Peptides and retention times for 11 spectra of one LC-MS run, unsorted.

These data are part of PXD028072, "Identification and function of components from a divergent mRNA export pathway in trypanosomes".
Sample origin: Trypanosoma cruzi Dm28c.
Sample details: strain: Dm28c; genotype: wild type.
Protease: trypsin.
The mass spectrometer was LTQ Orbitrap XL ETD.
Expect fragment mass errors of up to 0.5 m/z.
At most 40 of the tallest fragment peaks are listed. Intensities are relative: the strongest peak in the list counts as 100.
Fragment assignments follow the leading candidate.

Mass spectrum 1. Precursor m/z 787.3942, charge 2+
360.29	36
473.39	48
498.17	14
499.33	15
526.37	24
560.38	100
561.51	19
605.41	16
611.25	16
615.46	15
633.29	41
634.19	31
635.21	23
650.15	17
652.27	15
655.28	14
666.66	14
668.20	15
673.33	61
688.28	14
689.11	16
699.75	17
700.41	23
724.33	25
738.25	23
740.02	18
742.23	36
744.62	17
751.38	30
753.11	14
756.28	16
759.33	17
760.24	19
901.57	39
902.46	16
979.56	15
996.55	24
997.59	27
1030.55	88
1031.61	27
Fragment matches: y(5) = 560.38 | y(9) = 1030.55 | b(6) = 673.33 | y(4) = 473.39 | y(8) = 901.57 | y(3) = 360.29 | y(9) isotope = 1031.61 | b(9)-17 = 997.59 | b(9)-18 = 996.55 | b(5)-18 = 526.37 | y(5) isotope = 561.51 | y(8) isotope = 902.46 | b(6)-18 = 655.28 | y(12)(2+) = 666.66
Peptide candidates: {"ELSDVENNLSLANR": "very high, 99%"}
Eluted at 46.5 min

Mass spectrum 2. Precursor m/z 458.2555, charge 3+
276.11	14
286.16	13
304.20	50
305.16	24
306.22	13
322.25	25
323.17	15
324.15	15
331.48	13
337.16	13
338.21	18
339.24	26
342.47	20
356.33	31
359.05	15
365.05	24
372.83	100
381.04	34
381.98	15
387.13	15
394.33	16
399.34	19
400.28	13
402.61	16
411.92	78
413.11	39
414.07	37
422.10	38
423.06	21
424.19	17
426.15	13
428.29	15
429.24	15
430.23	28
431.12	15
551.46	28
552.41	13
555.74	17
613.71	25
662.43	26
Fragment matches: y(7)(2+) = 411.92 | b(6)(2+) = 356.33 | b(5) = 551.46 | y(6) = 662.43 | b(3) = 339.24 | b(5) isotope = 552.41
Peptide candidates: {"KPLLVC[Carbamidomethyl]DTGIEK": "high, 90%"}
Eluted at 33.9 min

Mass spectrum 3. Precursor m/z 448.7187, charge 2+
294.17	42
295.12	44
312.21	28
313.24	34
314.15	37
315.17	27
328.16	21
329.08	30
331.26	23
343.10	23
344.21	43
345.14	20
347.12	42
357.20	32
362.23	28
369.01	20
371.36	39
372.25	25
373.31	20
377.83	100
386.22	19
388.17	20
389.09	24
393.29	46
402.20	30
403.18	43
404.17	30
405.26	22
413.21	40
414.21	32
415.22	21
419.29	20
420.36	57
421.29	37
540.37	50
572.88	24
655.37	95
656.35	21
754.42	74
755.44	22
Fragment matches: y(6)(2+) = 377.83 | y(5) = 655.37 | y(6) = 754.42 | y(4) = 540.37 | y(3) = 393.29 | y(7)(2+) = 413.21 | b(4) = 357.20 | y(6) isotope = 755.44 | y(5) isotope = 656.35 | y(5)(2+) = 328.16
Peptide candidates: {"AAVDFMSR": "very high, 99%"}
Eluted at 37.5 min

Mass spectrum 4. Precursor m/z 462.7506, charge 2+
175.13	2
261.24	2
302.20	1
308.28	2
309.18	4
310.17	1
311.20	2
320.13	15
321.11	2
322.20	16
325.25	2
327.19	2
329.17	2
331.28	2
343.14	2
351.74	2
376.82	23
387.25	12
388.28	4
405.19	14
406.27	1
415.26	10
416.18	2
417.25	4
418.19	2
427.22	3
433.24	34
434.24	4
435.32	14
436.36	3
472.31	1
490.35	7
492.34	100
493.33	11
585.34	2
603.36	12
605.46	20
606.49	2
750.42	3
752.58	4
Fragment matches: y(4) = 492.34 | b(4) = 433.24 | y(6)(2+) = 376.82 | y(5) = 605.46 | y(2) = 322.20 | b(3) = 320.13 | a(4) = 405.19 | y(3) = 435.32 | b(6) = 603.36 | y(4) isotope = 493.33 | b(4)-18 = 415.26 | b(5) = 490.35 | y(6) = 752.58 | y(3)-18 = 417.25 | b(7) = 750.42 | y(3) isotope = 436.36 | b(6)-18 = 585.34 | b(4)-18 isotope = 416.18 | y(5) isotope = 606.49 | y(1) = 175.13 | b(5)-18 = 472.31 | b(3)-18 = 302.20
Peptide candidates: {"GDFLGIFR": "very high, 99%"}
Eluted at 60.5 min

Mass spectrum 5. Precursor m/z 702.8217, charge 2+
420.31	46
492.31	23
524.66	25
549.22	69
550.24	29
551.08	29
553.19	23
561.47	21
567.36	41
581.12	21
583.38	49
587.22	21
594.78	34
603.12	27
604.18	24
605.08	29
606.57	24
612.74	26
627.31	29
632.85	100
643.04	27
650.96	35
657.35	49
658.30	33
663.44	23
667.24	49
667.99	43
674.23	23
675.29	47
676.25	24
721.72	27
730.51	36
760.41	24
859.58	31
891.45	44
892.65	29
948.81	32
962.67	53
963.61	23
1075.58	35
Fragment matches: y(4) = 583.38 | b(6)-18 = 657.35 | b(6) = 675.29 | y(3) = 420.31 | y(5) = 730.51 | y(8) = 1075.58 | y(6) = 859.58 | y(9)(2+) = 603.12 | b(6) isotope = 676.25
Peptide candidates: {"SLETDEFYC[Carbamidomethyl]LK": "very high, 99%"}
Eluted at 50.2 min

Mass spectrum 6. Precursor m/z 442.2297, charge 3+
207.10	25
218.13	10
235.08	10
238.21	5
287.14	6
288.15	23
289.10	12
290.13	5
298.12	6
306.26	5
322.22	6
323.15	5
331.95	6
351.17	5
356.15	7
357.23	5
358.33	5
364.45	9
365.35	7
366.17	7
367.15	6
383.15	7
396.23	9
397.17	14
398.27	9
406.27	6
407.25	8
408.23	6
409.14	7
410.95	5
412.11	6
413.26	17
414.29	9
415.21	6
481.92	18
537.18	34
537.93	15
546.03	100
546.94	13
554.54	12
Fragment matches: y(10)(2+) = 546.03 | a(2) = 207.10 | y(9)(2+) = 481.92 | b(10)(2+) = 554.54 | y(2) = 218.13 | b(2) = 235.08 | y(10)(3+) = 364.45
Peptide candidates: {"SFQETSAIKDAK": "high, 95%"}
Eluted at 24.6 min

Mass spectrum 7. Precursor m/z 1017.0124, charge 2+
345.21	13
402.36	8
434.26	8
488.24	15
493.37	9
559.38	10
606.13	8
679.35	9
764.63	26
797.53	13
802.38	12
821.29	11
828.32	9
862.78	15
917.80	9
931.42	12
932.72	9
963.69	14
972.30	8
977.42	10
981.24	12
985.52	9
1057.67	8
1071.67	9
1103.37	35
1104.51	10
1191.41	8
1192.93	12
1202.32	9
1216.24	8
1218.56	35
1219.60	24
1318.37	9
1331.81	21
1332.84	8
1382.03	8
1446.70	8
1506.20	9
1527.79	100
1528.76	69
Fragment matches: y(14) = 1527.79 | y(14) isotope = 1528.76 | y(10) = 1103.37 | y(11) = 1218.56 | y(14)(2+) = 764.63 | y(11) isotope = 1219.60 | y(12) = 1331.81 | b(5)-18 = 488.24 | y(3) = 345.21 | b(8)-18 = 797.53 | y(7) = 802.38 | y(8) = 931.42 | y(10) isotope = 1104.51 | y(5) = 559.38 | y(9)-17 = 985.52 | y(12) isotope = 1332.84 | a(14) = 1446.70
Peptide candidates: {"GTSFLPVIDTAENEDVVAR": "very high, 99%"}
Eluted at 60.9 min

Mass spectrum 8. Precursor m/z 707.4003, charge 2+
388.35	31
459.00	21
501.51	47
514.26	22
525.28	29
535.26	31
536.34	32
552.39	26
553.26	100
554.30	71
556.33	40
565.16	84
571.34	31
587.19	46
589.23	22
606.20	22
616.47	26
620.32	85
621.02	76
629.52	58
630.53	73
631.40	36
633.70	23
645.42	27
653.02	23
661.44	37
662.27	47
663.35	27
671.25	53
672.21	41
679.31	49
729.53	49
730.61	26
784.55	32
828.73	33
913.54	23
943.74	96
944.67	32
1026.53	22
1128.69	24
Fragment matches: y(8) = 943.74 | y(10)(2+) = 565.16 | y(5) = 630.53 | y(11)(2+) = 629.52 | y(6) = 729.53 | y(12)(2+) = 679.31 | y(4) = 501.51 | y(5) isotope = 631.40 | y(7) = 828.73 | b(8) = 784.55 | y(8) isotope = 944.67 | y(3) = 388.35 | y(6) isotope = 730.61 | y(10) = 1128.69 | b(9) = 913.54 | b(10) = 1026.53
Peptide candidates: {"GVEGKDVVELLQK": "very high, 99%"}
Eluted at 43.6 min

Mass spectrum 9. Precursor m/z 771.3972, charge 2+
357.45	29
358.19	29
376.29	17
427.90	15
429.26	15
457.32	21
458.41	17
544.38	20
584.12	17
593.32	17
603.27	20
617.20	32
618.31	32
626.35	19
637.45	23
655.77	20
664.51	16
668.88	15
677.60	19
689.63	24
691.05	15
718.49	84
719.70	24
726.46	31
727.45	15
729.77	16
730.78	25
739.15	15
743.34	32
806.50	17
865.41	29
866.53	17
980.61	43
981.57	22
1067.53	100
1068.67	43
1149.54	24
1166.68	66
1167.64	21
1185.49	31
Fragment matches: y(9) = 1067.53 | y(6) = 718.49 | y(10) = 1166.68 | y(9) isotope = 1068.67 | y(8) = 980.61 | b(10) = 1185.49 | b(3)-18 = 358.19 | y(7) = 865.41 | y(3) = 357.45 | y(8) isotope = 981.57 | b(4)-18 = 457.32 | b(5)-18 = 544.38 | y(10)(2+) = 584.12 | b(3) = 376.29 | b(7)-18 = 806.50 | y(7) isotope = 866.53
Peptide candidates: {"EFVVSDFPTYPIK": "very high, 99%"}
Eluted at 60.4 min

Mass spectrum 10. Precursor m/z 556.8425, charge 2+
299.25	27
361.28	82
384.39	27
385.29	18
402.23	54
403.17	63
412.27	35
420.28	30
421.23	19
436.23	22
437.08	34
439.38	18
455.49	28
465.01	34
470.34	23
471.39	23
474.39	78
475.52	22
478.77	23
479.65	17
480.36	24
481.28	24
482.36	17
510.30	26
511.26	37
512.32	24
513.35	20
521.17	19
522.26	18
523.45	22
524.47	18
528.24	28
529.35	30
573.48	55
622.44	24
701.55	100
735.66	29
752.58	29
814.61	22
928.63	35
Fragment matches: y(6) = 701.55 | y(3) = 361.28 | y(4) = 474.39 | y(5) = 573.48 | b(4) = 412.27 | y(8) = 928.63 | y(8)(2+) = 465.01 | b(7) = 752.58 | b(3) = 299.25 | a(4) = 384.39 | b(6)-17 = 622.44 | y(7) = 814.61 | y(4) isotope = 475.52 | b(5)-17 = 523.45
Peptide candidates: {"LANLQVLSVR": "very high, 99%"}
Eluted at 47.8 min

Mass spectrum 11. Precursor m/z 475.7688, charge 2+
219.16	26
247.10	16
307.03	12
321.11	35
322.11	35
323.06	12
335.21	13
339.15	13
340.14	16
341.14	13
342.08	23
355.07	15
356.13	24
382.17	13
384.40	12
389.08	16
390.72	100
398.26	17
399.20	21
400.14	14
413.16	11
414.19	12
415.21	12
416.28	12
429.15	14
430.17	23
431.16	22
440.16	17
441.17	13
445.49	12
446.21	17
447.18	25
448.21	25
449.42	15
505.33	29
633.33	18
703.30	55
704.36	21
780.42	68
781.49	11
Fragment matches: y(7)(2+) = 390.72 | y(7) = 780.42 | b(7) = 703.30 | y(5) = 505.33 | y(4) = 448.21 | b(7) isotope = 704.36 | y(6) = 633.33 | b(4) = 446.21 | b(4)-17 = 429.15 | y(3) = 335.21 | y(7) isotope = 781.49
Peptide candidates: {"AVFQGLSTK": "very high, 99%"}
Eluted at 35.8 min